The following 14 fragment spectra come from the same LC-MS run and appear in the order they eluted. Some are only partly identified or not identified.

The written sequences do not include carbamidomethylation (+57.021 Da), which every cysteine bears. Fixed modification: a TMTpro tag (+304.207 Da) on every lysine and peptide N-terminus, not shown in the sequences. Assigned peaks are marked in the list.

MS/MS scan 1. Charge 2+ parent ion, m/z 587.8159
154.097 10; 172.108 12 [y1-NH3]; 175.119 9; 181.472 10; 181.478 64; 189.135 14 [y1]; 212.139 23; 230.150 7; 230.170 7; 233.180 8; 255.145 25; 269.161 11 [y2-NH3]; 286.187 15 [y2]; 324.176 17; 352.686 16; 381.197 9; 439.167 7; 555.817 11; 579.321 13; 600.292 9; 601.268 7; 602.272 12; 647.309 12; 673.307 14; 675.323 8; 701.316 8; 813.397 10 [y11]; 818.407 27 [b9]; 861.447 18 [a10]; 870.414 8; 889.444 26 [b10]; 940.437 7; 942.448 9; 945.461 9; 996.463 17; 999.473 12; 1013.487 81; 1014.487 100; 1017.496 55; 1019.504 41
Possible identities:
1) GGGGGGGGGAPR(+14.02), probability 40%

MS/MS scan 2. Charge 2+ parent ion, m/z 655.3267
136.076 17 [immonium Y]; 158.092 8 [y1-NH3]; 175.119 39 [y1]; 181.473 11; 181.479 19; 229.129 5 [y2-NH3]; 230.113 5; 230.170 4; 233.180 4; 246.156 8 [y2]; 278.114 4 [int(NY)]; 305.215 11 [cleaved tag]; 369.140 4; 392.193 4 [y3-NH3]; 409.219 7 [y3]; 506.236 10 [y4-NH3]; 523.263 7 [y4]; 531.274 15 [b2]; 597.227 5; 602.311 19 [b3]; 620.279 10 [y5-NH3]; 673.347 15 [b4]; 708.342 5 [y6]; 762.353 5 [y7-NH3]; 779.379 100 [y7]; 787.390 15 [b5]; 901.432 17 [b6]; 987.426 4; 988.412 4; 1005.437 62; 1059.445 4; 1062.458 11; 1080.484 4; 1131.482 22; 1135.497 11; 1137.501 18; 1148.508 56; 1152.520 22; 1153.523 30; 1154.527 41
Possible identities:
1) ED(-18.01)AANNYAR, probability 60%
2) E(-18.01)DAANNYAR, probability 30%
Positional isomers that this scan does not fully resolve.

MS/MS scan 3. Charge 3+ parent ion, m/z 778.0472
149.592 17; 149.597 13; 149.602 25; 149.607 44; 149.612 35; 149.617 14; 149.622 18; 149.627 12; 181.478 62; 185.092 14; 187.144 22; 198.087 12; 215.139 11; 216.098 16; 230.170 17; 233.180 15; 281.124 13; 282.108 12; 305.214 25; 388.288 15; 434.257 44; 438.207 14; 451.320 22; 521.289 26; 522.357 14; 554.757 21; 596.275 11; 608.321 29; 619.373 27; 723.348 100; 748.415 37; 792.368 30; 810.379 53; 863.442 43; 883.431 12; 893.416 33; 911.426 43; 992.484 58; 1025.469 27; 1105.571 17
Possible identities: no reliable match

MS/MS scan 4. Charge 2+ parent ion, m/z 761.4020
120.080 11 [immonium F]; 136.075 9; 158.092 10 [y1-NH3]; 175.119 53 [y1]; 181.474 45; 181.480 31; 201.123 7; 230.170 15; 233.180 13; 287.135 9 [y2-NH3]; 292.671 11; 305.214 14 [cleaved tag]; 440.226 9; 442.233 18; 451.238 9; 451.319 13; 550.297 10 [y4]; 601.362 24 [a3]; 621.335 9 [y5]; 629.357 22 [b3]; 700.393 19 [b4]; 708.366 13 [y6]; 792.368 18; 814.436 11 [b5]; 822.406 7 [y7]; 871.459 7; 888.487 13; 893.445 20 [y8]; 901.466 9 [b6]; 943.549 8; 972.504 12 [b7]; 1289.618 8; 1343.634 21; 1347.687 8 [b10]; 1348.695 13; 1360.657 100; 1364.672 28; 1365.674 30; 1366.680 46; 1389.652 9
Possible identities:
1) D(-18.01)QVANSAFVER, probability 85%

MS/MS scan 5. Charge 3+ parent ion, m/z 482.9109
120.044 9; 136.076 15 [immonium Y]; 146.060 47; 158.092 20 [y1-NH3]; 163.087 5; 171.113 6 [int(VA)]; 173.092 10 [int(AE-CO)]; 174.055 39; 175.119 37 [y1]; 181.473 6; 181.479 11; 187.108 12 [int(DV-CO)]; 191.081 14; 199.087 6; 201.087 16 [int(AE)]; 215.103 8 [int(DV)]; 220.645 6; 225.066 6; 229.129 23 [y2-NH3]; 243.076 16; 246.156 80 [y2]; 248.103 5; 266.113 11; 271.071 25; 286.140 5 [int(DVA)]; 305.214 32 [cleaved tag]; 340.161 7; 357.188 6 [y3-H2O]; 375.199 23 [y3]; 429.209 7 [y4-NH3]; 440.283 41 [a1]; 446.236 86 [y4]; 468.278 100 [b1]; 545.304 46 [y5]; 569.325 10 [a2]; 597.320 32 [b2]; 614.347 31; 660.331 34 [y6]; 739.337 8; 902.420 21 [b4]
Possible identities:
1) YEW(+3.99)DVAEAR, probability 90%

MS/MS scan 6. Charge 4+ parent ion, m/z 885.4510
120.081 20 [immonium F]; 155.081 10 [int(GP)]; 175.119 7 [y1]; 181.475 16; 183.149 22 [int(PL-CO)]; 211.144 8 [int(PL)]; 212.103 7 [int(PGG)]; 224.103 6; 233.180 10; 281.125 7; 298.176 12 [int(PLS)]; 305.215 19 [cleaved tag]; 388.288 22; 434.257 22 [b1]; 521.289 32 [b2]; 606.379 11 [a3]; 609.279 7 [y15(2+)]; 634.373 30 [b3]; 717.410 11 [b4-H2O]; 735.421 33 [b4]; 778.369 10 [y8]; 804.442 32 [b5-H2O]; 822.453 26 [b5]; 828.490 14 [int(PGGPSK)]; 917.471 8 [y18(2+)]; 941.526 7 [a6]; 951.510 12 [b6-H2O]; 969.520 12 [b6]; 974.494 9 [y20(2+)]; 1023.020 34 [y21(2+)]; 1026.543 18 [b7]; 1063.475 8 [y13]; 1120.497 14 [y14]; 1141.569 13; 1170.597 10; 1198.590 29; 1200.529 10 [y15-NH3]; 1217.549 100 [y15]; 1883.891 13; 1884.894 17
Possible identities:
1) ESLTSFGNGPLSPGGPSKPGGGGGGPGSSSTSR, probability 90%

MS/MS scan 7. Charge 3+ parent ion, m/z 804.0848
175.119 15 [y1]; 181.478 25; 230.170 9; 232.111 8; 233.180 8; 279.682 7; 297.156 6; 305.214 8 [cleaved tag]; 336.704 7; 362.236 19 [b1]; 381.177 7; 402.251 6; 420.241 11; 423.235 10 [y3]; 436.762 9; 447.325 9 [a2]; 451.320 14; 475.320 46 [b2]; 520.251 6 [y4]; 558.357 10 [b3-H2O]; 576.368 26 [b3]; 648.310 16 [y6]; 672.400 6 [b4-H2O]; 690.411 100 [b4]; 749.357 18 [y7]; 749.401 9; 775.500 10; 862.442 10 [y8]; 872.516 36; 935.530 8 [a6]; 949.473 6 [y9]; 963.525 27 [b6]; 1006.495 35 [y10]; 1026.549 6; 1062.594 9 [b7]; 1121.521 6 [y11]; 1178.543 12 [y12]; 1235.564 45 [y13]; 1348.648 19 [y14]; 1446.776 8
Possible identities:
1) GITNLCVIGGDGSLTGAD(-18.01)TFR, probability 85%

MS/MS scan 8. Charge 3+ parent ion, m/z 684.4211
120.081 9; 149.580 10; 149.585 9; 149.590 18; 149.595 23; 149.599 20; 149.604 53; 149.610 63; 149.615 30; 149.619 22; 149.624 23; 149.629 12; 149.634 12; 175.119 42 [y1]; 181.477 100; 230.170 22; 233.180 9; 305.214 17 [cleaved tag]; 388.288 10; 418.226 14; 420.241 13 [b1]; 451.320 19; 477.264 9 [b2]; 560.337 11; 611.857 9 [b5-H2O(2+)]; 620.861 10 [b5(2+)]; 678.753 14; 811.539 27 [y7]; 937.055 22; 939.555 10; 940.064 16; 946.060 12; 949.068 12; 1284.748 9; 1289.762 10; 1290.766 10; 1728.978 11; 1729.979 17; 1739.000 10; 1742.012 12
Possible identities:
1) DGIW(+31.99)KPTLVILR, probability 40%

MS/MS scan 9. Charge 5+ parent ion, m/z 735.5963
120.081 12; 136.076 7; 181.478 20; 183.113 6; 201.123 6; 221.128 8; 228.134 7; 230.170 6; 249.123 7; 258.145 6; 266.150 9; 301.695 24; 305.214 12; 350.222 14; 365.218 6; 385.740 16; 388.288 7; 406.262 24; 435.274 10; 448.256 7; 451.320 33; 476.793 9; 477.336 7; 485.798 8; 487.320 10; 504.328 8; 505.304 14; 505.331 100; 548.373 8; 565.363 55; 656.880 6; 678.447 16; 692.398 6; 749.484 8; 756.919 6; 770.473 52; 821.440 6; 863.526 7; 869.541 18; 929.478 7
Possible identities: none found

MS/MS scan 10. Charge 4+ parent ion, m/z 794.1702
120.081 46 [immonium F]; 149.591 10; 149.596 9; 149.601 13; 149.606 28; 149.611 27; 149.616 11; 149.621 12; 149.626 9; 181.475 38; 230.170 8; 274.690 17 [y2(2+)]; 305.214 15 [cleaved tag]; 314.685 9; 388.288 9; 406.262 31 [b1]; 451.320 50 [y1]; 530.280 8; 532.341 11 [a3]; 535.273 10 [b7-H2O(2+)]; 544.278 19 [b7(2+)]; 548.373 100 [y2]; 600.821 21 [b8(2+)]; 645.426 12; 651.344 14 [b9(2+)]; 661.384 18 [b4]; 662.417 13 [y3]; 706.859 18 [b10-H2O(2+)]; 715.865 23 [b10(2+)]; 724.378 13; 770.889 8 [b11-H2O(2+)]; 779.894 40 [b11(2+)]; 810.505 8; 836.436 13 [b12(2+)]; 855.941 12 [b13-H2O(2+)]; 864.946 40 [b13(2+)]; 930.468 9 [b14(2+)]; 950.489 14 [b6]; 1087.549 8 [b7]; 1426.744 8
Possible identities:
1) TPGTW(+15.99)SHITEQIGMFSFTGLNPK, probability 70%

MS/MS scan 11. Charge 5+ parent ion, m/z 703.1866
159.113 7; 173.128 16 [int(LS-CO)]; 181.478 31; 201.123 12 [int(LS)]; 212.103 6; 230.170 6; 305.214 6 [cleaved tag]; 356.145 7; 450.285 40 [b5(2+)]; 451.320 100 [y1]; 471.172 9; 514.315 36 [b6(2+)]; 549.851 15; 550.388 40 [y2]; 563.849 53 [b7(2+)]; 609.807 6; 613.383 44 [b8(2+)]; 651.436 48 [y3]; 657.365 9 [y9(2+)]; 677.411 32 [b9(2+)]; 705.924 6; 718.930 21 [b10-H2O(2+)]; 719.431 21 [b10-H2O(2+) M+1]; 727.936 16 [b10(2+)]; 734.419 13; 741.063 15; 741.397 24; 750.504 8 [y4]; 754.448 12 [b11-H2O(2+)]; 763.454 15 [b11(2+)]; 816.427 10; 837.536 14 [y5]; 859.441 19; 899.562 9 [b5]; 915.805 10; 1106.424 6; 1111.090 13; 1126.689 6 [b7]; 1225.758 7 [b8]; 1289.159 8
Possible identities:
1) RPLIDQVVQTALSETQDPEEVSVTVK + a sodium ion in place of a proton (+21.982 Da) (site open), probability 90%

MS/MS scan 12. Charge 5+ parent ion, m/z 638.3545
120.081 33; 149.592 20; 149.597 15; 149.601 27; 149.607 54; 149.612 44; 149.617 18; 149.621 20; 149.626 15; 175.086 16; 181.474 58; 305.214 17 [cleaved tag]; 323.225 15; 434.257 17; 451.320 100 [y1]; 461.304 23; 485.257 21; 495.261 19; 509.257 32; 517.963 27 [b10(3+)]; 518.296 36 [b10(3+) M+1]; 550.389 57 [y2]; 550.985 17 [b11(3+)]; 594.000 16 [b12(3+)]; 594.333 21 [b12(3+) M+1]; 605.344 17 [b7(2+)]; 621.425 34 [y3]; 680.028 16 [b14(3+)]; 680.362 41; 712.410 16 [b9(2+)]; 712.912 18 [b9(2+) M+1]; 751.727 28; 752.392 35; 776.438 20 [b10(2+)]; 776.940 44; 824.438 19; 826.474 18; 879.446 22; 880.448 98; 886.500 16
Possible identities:
1) RPIAQW(+15.99)HTLQVEEEVDAMLAVK, probability 30%
2) RP(+15.99)IAQWHTLQVEEEVDAMLAVK, probability 5%
Positional isomers that this scan does not fully resolve.

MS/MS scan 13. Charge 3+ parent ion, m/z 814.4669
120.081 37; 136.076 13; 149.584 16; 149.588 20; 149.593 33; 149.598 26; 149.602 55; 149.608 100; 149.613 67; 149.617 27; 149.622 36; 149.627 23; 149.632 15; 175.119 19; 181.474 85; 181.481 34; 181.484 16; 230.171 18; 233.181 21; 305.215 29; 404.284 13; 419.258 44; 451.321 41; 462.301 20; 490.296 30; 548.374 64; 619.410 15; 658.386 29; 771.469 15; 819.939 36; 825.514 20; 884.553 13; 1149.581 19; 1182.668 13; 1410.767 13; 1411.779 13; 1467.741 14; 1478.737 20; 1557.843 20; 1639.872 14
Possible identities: none found

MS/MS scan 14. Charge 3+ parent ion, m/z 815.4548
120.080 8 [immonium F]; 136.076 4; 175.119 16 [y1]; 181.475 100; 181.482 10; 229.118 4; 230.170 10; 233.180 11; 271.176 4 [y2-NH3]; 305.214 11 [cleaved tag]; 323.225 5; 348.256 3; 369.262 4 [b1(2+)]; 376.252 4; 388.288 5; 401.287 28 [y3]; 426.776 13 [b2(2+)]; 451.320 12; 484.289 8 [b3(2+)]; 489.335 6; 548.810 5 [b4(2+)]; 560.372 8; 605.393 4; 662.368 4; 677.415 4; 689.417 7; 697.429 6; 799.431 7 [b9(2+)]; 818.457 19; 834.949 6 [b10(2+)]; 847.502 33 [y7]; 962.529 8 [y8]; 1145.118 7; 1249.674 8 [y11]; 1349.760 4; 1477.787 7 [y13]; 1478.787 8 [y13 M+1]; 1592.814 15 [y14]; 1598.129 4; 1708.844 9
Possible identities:
1) KN(+0.98)DEVSSLDAFLDLIR, probability 99%

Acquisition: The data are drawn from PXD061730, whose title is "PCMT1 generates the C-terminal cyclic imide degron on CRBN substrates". Species in the dataset: Homo sapiens and Mus musculus. Protein cleavage by trypsin. Instrument: Orbitrap Eclipse; fragmentation: HCD.